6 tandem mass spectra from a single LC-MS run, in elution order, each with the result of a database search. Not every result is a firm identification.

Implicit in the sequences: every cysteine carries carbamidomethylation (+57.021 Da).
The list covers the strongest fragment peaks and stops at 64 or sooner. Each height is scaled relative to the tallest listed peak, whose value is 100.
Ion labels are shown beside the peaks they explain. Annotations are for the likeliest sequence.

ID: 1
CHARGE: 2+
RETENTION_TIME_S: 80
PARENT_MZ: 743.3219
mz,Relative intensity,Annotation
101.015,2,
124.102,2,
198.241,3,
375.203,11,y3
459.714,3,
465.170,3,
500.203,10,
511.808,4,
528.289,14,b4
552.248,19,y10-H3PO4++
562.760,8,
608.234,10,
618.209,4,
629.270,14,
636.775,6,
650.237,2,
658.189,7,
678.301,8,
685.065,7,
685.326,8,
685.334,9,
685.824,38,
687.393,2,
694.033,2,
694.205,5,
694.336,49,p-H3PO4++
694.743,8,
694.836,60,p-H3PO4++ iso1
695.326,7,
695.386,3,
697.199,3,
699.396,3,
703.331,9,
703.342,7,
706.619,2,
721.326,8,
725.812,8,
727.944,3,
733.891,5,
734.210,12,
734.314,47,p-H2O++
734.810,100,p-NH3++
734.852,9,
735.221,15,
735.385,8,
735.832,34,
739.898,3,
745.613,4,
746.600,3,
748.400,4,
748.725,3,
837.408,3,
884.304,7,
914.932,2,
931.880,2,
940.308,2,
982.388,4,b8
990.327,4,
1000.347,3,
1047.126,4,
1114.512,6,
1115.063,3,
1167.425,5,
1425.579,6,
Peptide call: QRKDS(+79.97)ASEEEAR
Confidence: 65%
Close rivals: QRKDSAS(+79.97)EEEAR (prob. 25%)

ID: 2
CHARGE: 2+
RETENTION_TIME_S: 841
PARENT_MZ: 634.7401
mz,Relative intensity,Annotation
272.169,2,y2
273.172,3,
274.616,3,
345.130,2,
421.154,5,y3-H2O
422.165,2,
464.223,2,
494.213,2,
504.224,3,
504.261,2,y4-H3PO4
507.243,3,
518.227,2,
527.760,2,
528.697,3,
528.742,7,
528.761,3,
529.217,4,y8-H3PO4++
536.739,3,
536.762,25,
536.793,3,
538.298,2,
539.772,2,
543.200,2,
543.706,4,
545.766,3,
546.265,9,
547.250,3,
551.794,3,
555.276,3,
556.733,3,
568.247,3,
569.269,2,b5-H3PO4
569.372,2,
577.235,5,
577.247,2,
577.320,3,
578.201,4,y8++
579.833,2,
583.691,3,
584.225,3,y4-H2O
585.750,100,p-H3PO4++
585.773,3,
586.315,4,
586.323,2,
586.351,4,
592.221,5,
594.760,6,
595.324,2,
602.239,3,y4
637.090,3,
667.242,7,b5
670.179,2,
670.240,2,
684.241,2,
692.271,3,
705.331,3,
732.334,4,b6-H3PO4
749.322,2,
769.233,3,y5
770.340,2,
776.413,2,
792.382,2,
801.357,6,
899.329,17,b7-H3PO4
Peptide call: IDRDS(+79.97)YS(+79.97)PR
Confidence: 95%
Close rivals: none in contention

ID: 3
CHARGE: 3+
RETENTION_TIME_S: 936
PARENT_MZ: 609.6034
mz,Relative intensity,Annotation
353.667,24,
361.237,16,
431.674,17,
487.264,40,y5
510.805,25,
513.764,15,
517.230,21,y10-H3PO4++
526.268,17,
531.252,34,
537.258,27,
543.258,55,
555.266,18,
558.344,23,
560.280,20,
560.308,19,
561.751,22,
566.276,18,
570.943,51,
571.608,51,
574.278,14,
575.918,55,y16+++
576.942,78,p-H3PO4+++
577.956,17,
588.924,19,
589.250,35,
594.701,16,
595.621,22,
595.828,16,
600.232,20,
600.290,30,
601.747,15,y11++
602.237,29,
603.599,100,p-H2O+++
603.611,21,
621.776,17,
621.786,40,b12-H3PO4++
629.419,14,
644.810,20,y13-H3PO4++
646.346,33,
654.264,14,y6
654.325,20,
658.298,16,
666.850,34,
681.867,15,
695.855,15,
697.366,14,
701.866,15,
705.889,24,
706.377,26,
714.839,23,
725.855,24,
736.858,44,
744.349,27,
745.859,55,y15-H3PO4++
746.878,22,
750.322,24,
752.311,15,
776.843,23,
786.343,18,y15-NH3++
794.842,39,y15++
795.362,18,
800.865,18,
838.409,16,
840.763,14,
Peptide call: THTTALAGRS(+79.97)PS(+79.97)PASGR
Confidence: 85%
Close rivals: none in contention

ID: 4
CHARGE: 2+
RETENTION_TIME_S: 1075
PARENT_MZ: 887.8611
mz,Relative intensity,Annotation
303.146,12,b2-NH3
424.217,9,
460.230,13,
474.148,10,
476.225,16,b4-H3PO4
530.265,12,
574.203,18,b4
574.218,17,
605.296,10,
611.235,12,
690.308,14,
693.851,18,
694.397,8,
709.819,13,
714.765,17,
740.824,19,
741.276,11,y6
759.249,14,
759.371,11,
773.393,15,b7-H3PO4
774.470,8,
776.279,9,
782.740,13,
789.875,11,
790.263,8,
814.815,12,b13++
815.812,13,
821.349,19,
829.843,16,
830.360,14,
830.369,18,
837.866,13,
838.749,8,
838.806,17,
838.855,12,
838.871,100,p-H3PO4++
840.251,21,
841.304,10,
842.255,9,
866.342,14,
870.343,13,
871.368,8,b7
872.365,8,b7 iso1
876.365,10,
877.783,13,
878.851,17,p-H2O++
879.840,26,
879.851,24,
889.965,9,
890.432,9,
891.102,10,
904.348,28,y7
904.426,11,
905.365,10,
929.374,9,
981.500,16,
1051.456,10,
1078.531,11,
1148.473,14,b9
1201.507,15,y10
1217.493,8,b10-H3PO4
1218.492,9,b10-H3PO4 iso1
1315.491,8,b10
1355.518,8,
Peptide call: YRSS(+79.97)PTVYNS(+79.97)PTDK
Confidence: 70%
Close rivals: YRSS(+79.97)PTVY(+79.97)NSPTDK (prob. 10%); YRS(+79.97)SPTVYNS(+79.97)PTDK (prob. 5%)

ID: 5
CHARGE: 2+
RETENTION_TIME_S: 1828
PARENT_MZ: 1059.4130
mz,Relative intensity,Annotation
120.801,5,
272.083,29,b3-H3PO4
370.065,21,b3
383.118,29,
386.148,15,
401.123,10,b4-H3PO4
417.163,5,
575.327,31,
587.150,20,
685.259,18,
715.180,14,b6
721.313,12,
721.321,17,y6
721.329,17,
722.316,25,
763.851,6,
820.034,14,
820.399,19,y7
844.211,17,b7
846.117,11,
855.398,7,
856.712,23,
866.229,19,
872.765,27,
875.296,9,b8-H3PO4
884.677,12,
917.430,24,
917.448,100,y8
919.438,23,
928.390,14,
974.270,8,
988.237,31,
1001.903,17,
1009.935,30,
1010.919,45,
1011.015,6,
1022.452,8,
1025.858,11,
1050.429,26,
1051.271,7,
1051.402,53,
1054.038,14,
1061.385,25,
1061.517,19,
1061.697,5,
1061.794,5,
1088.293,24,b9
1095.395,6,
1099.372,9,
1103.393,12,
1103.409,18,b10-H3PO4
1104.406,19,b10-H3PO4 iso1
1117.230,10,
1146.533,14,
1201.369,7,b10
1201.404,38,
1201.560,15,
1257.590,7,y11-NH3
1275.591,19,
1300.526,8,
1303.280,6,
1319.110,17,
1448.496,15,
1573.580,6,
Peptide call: S(+79.97)DSESEEEDLPVGEEVCK
Confidence: 80%
Close rivals: SDS(+79.97)ESEEEDLPVGEEVCK (prob. 15%)

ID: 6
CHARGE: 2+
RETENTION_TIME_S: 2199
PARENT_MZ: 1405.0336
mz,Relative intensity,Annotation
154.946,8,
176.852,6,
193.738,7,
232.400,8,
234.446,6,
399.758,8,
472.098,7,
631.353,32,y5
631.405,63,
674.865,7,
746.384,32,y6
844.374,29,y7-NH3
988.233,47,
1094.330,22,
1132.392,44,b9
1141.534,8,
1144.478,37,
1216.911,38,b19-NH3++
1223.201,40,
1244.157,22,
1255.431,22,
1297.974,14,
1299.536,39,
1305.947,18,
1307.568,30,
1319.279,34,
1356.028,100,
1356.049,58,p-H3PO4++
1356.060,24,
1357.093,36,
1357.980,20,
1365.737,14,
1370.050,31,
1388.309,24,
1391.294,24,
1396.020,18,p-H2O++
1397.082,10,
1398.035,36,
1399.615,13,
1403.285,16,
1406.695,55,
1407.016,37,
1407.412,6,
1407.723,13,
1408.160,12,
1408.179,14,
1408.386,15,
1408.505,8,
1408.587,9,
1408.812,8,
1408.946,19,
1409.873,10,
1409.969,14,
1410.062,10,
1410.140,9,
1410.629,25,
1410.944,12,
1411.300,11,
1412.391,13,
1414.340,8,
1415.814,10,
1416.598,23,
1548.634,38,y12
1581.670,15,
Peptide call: NTFT(+79.97)AWSDEESDY(+79.97)EIDDRDVNK
Confidence: 25%
Close rivals: NT(+79.97)FTAWSDEESDY(+79.97)EIDDRDVNK (prob. 20%); NTFTAWS(+79.97)DEESDY(+79.97)EIDDRDVNK (prob. 10%)

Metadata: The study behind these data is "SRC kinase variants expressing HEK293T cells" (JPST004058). The sample was sourced from Homo sapiens. Recorded for this sample: strain: HEK293T; material: cell lysate; extract: TiO2 phosphopeptide enrichment. Protease for the digest: trypsin.